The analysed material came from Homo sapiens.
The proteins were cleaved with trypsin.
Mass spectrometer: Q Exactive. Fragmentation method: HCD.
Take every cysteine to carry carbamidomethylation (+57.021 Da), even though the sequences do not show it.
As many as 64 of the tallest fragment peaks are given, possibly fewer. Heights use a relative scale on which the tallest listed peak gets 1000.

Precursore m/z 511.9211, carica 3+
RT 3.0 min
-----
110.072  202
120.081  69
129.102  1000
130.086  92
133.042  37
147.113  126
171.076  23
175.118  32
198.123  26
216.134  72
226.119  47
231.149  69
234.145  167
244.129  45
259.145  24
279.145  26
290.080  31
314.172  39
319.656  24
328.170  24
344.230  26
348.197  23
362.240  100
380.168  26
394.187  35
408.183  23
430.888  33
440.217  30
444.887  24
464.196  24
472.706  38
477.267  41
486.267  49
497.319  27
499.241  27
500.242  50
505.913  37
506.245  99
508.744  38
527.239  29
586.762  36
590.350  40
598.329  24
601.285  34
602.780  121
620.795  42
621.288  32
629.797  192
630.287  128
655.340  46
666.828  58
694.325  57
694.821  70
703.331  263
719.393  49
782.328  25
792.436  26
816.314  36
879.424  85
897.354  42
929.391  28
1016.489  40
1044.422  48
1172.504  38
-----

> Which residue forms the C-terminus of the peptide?
Residue: lysine (K).

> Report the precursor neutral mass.
Result 1532.741 Da; calc: (m/z − 1.00728) × 3.

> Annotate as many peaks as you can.
y1 (147.113), y2 (234.145), y3 (362.240), y4 (477.267), y5 (590.350), y6 (719.393), y7 (879.424), y7^2 (440.217), y8 (1016.489), y8^2 (508.744), y10^2 (601.285), y11^2 (629.797), y12^2 (703.331), b6^2 (328.170), b7^2 (408.183), b8^2 (472.706), b10^2 (586.762), b12^2 (694.325), y1-H2O (129.102), y1-NH3 (130.086), y2-H2O (216.134), y3-H2O (344.230), y11-H2O^2 (620.795), y11-NH3^2 (621.288), y12-NH3^2 (694.821), b2-NH3 (259.145), b6-NH3^2 (319.656), b8-NH3^2 (464.196), precursor-H2O^3 (505.913), precursor-NH3^3 (506.245), internal DK (244.129), internal CE (290.080), internal GGQH (380.168), imm(H) (110.072), imm(F) (120.081), imm(C(cam)) (133.042)

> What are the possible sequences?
{"KFGGQHCEIDKSK": "secure, 99%"}

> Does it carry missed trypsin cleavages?
Number missed: 2, directly after K1 and K11.